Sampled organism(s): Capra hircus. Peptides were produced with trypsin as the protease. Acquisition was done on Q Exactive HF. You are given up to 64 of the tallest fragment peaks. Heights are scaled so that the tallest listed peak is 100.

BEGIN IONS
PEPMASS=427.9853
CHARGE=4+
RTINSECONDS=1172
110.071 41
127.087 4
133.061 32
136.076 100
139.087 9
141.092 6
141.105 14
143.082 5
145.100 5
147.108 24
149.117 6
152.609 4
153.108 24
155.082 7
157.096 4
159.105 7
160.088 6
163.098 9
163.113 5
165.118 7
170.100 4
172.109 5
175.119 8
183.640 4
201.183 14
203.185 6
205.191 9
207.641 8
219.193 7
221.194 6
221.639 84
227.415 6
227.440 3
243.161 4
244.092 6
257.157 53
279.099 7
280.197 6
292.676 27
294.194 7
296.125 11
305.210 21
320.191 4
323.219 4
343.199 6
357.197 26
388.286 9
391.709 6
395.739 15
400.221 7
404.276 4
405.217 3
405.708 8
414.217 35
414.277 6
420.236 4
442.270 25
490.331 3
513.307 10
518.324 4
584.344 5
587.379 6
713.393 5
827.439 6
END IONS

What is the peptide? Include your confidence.
(+304.21)-HAAENPGK(+304.21)YN, probability 0.99

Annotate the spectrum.
110.071 -> imm(H), 127.087 -> int(PG-CO), 133.061 -> y1+, 136.076 -> imm(Y), 143.082 -> int(AA), 155.082 -> int(PG), 221.639 -> b1++, 244.092 -> int(EN), 257.157 -> b2++, 279.099 -> y2-NH3+, 292.676 -> b3++, 296.125 -> y2+, 305.210 -> cleaved tag, 357.197 -> b4++, 405.217 -> b5-H2O++, 405.708 -> b5-NH3++, 414.217 -> b5++, 414.277 -> a1+, 442.270 -> b1+, 490.331 -> int(GK(+304.21)), 513.307 -> b2+, 584.344 -> b3+, 587.379 -> int(PGK(+304.21)), 713.393 -> b4+, 827.439 -> b5+

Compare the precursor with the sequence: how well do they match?
Computed m/z 427.9861, giving -1.9 ppm error.

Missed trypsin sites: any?
Yes, 1: after K8.

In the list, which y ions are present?
y1 and y2.